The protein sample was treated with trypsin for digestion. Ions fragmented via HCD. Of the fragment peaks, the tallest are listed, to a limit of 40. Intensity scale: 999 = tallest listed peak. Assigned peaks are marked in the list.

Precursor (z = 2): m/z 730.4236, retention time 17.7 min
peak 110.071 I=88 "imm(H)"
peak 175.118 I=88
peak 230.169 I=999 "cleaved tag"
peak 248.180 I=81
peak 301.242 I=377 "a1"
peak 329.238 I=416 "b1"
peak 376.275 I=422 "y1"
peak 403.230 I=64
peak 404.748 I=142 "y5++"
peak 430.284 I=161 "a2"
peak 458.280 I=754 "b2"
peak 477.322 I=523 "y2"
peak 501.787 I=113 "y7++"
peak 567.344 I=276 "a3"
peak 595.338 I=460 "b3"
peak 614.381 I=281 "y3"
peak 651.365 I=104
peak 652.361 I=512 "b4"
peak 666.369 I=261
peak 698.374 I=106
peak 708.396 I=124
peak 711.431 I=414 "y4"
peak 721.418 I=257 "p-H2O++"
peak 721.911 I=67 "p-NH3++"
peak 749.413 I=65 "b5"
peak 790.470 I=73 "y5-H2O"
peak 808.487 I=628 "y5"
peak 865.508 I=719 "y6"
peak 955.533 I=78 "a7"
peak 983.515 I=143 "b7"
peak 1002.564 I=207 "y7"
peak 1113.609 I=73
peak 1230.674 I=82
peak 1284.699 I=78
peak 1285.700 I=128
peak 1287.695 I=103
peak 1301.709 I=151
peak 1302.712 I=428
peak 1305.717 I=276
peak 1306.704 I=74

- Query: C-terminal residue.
  K, that is, lysine.

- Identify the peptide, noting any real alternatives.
  (+229.16)-VEHGPPHTK(+229.16)
Probability correct: 99%
Not ruled out: none found

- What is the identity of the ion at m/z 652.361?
  The identity of the m/z 652.361 peak is b4: the first 4 residues (VEHG), charge 1+.

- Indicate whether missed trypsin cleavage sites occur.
  No site was missed.